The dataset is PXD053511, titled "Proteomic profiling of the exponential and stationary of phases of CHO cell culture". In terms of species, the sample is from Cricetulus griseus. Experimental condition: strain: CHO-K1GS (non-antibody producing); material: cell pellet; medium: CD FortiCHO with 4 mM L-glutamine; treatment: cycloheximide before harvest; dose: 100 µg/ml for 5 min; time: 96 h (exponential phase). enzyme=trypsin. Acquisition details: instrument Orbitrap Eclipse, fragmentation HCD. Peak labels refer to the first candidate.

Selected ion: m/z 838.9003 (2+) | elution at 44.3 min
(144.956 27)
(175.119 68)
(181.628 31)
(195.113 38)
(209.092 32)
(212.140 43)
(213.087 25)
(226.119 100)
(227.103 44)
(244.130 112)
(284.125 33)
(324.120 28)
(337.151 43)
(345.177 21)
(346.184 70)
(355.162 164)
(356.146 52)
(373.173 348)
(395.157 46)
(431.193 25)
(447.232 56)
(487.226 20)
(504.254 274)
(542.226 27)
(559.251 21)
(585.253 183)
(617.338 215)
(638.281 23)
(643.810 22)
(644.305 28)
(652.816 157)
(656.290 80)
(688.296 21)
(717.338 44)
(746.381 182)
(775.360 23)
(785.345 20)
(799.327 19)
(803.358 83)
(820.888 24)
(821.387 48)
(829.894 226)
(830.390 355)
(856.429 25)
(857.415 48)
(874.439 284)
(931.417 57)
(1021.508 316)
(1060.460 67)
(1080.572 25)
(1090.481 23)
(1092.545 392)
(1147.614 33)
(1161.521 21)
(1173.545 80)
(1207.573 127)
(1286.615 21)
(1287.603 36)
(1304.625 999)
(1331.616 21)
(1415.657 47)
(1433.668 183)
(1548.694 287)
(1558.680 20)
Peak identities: 175.119 -> y1+, 346.184 -> y3+, 447.232 -> y4+, 504.254 -> y5+, 617.338 -> y6+, 746.381 -> y7+, 874.439 -> y8+, 1021.508 -> y9+, 1092.545 -> y10+, 1207.573 -> y11+, 1304.625 -> y12+, 652.816 -> y12++, 1433.668 -> y13+, 717.338 -> y13++, 1548.694 -> y14+, 244.130 -> b2+, 373.173 -> b3+, 585.253 -> b5+, 656.290 -> b6+, 803.358 -> b7+, 931.417 -> b8+, 1060.460 -> b9+, 1173.545 -> b10+, 1331.616 -> b12+, 487.226 -> y5-NH3+, 856.429 -> y8-H2O+, 857.415 -> y8-NH3+, 1286.615 -> y12-H2O+, 1287.603 -> y12-NH3+, 643.810 -> y12-H2O++, 644.305 -> y12-NH3++, 1415.657 -> y13-H2O+, 226.119 -> b2-H2O+, 227.103 -> b2-NH3+, 355.162 -> b3-H2O+, 356.146 -> b3-NH3+, 638.281 -> b6-H2O+, 785.345 -> b7-H2O+, 345.177 -> a3+, 775.360 -> a7+, 829.894 -> precursor-H2O++, 830.390 -> precursor-NH3++, 213.087 -> internal-PD, 284.125 -> internal-PDA, 431.193 -> internal-PDAF, 559.251 -> internal-PDAFQ, 688.296 -> internal-PDAFQE
Shortlist:
1. KDEPDAFQELGTGNR - 99%
Mods: none
Monoisotopic mass: 1675.7802 Da
Precursor error: +3.5 ppm
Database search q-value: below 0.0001
Neutral mass: 1675.786 Da